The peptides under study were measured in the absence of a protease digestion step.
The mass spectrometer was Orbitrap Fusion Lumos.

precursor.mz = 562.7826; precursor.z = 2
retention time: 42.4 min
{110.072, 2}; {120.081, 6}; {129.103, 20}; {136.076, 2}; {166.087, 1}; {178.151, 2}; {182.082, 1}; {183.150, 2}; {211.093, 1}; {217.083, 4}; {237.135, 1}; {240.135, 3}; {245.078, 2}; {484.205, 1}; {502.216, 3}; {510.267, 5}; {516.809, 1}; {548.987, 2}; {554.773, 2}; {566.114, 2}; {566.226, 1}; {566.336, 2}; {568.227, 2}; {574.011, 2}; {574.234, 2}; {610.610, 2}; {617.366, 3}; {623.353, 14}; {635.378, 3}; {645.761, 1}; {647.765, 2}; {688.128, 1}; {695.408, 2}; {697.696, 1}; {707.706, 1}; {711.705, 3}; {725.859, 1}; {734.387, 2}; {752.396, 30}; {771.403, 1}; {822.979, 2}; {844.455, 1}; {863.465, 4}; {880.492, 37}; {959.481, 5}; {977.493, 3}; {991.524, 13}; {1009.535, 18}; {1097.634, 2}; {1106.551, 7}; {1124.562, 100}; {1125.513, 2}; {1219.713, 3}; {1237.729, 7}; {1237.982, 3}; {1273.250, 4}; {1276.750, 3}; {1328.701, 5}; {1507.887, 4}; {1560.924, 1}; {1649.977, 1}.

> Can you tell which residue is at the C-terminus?
Phenylalanine [F].

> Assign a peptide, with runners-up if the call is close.
DEKELRTSF
ID confidence: secure

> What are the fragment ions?
120.081 -> imm. F, 166.087 -> y1, 217.083 -> a2, 245.078 -> b2, 484.205 -> b4-H2O, 502.216 -> b4, 510.267 -> y4, 623.353 -> y5, 734.387 -> y6-H2O, 752.396 -> y6, 771.403 -> b6, 863.465 -> y7-NH3, 880.492 -> y7, 959.481 -> b8, 991.524 -> y8-H2O, 1009.535 -> y8, 1124.562 -> prec

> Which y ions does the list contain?
y1, y4, y5, y6, y7 and y8.

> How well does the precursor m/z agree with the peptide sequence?
The mass error is -0.3 ppm, as the calculated m/z is 562.7828.

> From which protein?
DNA-(apurinic or apyrimidinic site) endonuclease 2 (APEX2, Q9UBZ4), residues 447 to 455.